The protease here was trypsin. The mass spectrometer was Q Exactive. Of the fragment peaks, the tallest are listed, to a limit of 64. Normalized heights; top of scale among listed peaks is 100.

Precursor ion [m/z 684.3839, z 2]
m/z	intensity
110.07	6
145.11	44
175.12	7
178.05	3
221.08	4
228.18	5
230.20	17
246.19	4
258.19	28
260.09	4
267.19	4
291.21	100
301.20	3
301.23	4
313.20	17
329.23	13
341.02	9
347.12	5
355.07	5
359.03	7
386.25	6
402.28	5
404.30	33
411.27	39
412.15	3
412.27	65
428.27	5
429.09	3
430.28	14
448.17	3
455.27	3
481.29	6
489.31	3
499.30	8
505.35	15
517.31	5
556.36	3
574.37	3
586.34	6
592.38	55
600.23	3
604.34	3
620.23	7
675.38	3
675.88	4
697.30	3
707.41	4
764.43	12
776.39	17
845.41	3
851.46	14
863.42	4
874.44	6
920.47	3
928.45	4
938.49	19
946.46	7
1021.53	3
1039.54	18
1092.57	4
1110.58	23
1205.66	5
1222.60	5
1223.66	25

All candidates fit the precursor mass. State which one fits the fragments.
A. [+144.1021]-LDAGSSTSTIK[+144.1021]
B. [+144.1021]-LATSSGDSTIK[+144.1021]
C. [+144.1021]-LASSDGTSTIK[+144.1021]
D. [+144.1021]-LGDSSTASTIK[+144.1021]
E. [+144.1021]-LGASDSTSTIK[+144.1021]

Option B, [+144.1021]-LATSSGDSTIK[+144.1021].

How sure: 99%
Assigned peaks: 291.21: y1, 412.27: b3-H2O, 592.38: y4, 145.11: whole tag, 404.30: y2, 258.19: b1, 1110.58: y10, 938.49: y8, 1039.54: y9, 776.39: b7, 230.20: a1, 505.35: y3, 851.46: y7, 430.28: b3, 329.23: b2, 764.43: y6, 499.30: b4-H2O, 946.46: b9-H2O, 586.34: b5-H2O, 517.31: b4, 402.28: a3, 347.12: internal-SSGD, 675.88: precursor-H2O 2+ isotope, 863.42: b8, 260.09: internal-SGD, 301.23: a2, 1092.57: y10-H2O, 574.37: y4-H2O, 675.38: precursor-H2O 2+, 489.31: a4, 920.47: y8-H2O, 845.41: b8-H2O, 604.34: b5, 1021.53: y9-H2O